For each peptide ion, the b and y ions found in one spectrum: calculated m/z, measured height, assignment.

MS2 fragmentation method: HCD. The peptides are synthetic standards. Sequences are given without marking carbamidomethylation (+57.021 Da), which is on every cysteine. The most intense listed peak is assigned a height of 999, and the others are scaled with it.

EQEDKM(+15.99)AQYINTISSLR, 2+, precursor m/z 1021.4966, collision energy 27
[175.12,292] (y(1)) | [258.11,108] (b(2)) | [375.24,217] (y(3)) | [387.15,53] (b(3)) | [462.27,602] (y(4)) | [502.18,99] (b(4)) |
[575.35,159] (y(5)) | [630.27,118] (b(5)) | [676.40,235] (y(6)) | [770.91,577] (y(13)²⁺) | [777.31,167] (b(6)) | [790.44,826] (y(7)) |
[828.42,346] (y(14)²⁺) | [848.35,158] (b(7)) | [892.95,370] (y(15)²⁺) | [903.53,620] (y(8)) | [956.98,152] (y(16)²⁺) | [976.40,147] (b(8)) |
[1066.59,999] (y(9)) | [1139.47,67] (b(9)) | [1194.65,586] (y(10)) | [1252.55,163] (b(10)) | [1265.68,968] (y(11)) | [1412.72,547] (y(12)) |
[1540.82,69] (y(13)) | [1580.73,76] (b(13)) | [1655.84,104] (y(14)) | [1667.76,58] (b(14))

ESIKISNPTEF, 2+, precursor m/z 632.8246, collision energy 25
[166.09,931] (y(1)) | [217.08,108] (b(2)) | [295.13,413] (y(2)) | [396.18,79] (y(3)) | [435.24,124] (b(8)²⁺) | [458.26,54] (b(4)) |
[468.25,418] (y(8)²⁺) | [485.76,181] (b(9)²⁺) | [493.23,886] (y(4)) | [607.27,145] (y(5)) | [658.38,228] (b(6)) | [694.30,70] (y(6)) |
[772.42,999] (b(7)) | [869.47,92] (b(8)) | [935.48,295] (y(8)) | [970.52,740] (b(9)) | [1048.57,99] (y(9)) | [1099.56,283] (b(10))

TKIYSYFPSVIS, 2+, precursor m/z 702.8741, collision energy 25
[106.05,13] (y(1)) | [219.13,442] (y(2)) | [230.15,55] (b(2)) | [318.20,13] (y(3)) | [343.23,29] (b(3)) | [405.23,7] (y(4)) |
[452.23,13] (b(7)²⁺) | [500.76,16] (b(8)²⁺) | [502.29,260] (y(5)) | [506.30,86] (b(4)) | [544.28,53] (b(9)²⁺) | [593.33,37] (b(5)) |
[593.81,85] (b(10)²⁺) | [649.36,162] (y(6)) | [650.35,73] (b(11)²⁺) | [756.39,158] (b(6)) | [812.42,19] (y(7)) | [899.45,21] (y(8)) |
[903.46,313] (b(7)) | [1000.51,12] (b(8)) | [1062.51,12] (y(9)) | [1087.55,164] (b(9)) | [1175.60,15] (y(10)) | [1186.61,999] (b(10)) |
[1299.70,21] (b(11))

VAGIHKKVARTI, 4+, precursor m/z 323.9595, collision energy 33
[171.11,55] (b(2)) | [233.15,47] (y(2)) | [280.18,25] (y(5)²⁺) | [318.21,114] (y(8)³⁺) | [355.90,27] (y(9)³⁺) | [374.91,69] (y(10)³⁺) |
[389.25,81] (y(3)) | [398.59,18] (y(11)³⁺) | [408.28,79] (y(7)²⁺) | [460.29,650] (y(4)) | [476.81,539] (y(8)²⁺) | [559.36,766] (y(5)) |
[561.86,220] (y(10)²⁺) | [687.45,999] (y(6)) | [815.55,652] (y(7)) | [952.61,56] (y(8))

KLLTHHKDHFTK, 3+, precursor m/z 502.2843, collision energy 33
[147.11,303] (y(1)) | [248.16,430] (y(2)) | [456.74,415] (y(7)²⁺) | [525.27,305] (y(8)²⁺) | [575.79,442] (y(9)²⁺) | [632.33,333] (y(10)²⁺) |
[647.31,355] (y(5)) | [688.88,999] (y(11)²⁺) | [912.47,487] (y(7))

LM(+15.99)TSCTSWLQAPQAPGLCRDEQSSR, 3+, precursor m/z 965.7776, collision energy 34
[175.12,533] (y(1)) | [261.13,547] (b(2)) | [349.18,90] (y(3)) | [362.17,183] (b(3)) | [449.21,109] (b(4)) | [477.24,221] (y(4)) |
[606.28,551] (y(5)) | [652.80,511] (y(11)²⁺) | [688.32,245] (y(12)²⁺) | [800.88,999] (y(14)²⁺) | [836.40,661] (y(15)²⁺) | [900.43,458] (y(16)²⁺) |
[956.97,615] (y(17)²⁺) | [1050.01,381] (y(18)²⁺) | [1093.52,309] (y(19)²⁺) | [1144.05,218] (y(20)²⁺) | [1145.52,136] (b(20)²⁺) | [1224.06,192] (y(21)²⁺) |
[1224.54,530] (b(10)) | [1267.58,167] (y(22)²⁺) | [1318.10,231] (y(23)²⁺)

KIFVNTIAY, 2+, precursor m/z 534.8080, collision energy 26
[182.08,999] (y(1)) | [242.19,21] (b(2)) | [253.12,822] (y(2)) | [301.69,9] (b(5)²⁺) | [352.21,122] (b(6)²⁺) | [366.20,20] (y(3)) |
[389.25,40] (b(3)) | [408.75,100] (b(7)²⁺) | [444.27,39] (b(8)²⁺) | [467.25,12] (y(4)) | [488.32,80] (b(4)) | [581.29,10] (y(5)) |
[602.37,62] (b(5)) | [680.36,6] (y(6)) | [703.41,630] (b(6)) | [816.50,746] (b(7)) | [827.43,4] (y(7)) | [887.53,618] (b(8))

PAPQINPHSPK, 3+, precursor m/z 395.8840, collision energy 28
[147.11,102] (y(1)) | [169.10,400] (b(2)) | [244.17,191] (y(2)) | [266.15,23] (b(3)) | [283.16,111] (y(5)²⁺) | [331.20,150] (y(3)) |
[394.21,239] (b(4)) | [396.72,83] (y(7)²⁺) | [460.75,42] (y(8)²⁺) | [468.26,66] (y(4)) | [507.29,96] (b(5)) | [509.28,999] (y(9)²⁺) |
[544.80,147] (y(10)²⁺) | [565.31,332] (y(5)) | [679.35,131] (y(6)) | [792.44,225] (y(7)) | [920.49,70] (y(8))

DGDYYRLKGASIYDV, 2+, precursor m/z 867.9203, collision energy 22
[396.18,111] (y(3)) | [509.26,48] (y(4)) | [570.28,41] (b(10)²⁺) | [596.29,52] (y(5)) | [614.21,29] (b(5)) | [670.34,180] (b(12)²⁺) |
[724.38,276] (y(12)²⁺) | [751.87,350] (b(13)²⁺) | [809.38,999] (b(14)²⁺) | [810.41,436] (y(14)²⁺) | [883.39,102] (b(7)) | [1011.49,261] (b(8)) |
[1139.55,59] (b(10)) | [1226.58,38] (b(11)) | [1339.66,90] (b(12))

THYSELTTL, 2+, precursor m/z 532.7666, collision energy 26
[132.10,515] (y(1)) | [233.15,999] (y(2)) | [239.11,271] (b(2)) | [334.20,52] (y(3)) | [366.17,31] (b(6)²⁺) | [402.18,103] (b(3)) |
[416.70,64] (b(7)²⁺) | [467.22,31] (b(8)²⁺) | [489.21,36] (b(4)) | [618.25,284] (b(5)) | [731.34,540] (b(6)) | [832.38,480] (b(7)) |
[933.43,185] (b(8))

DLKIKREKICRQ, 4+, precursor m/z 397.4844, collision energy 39
[147.08,35] (y(1)) | [229.12,18] (b(2)) | [252.17,60] (b(6)³⁺) | [288.65,10] (y(4)²⁺) | [303.18,64] (y(2)) | [352.70,16] (y(5)²⁺) |
[373.21,39] (y(8)³⁺) | [410.91,189] (y(9)³⁺) | [417.22,12] (y(6)²⁺) | [453.61,197] (y(10)³⁺) | [463.21,423] (y(3)) | [470.30,7] (b(4)) |
[491.30,15] (y(11)³⁺) | [495.27,127] (y(7)²⁺) | [559.32,851] (y(8)²⁺) | [576.29,156] (y(4)) | [615.86,999] (y(9)²⁺) | [679.91,88] (y(10)²⁺) |
[704.39,57] (y(5)) | [833.43,59] (y(6))

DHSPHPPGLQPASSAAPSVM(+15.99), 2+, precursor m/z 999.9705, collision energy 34
[166.05,243] (y(1)) | [253.09,160] (b(2)) | [265.12,304] (y(2)) | [340.13,115] (b(3)) | [352.15,75] (y(3)) | [437.18,10] (b(4)) |
[449.21,999] (y(4)) | [520.24,116] (y(5)) | [533.76,75] (b(10)²⁺) | [574.24,161] (b(5)) | [582.28,21] (b(11)²⁺) | [617.80,64] (b(12)²⁺) |
[671.29,22] (b(6)) | [678.31,18] (y(7)) | [704.83,20] (b(14)²⁺) | [740.35,65] (b(15)²⁺) | [775.87,115] (b(16)²⁺) | [824.40,12] (b(17)²⁺) |
[825.36,10] (b(8)) | [938.45,54] (b(9)) | [1066.51,158] (b(10)) | [1234.60,24] (b(12)) | [1479.70,25] (b(15)) | [1550.73,27] (b(16))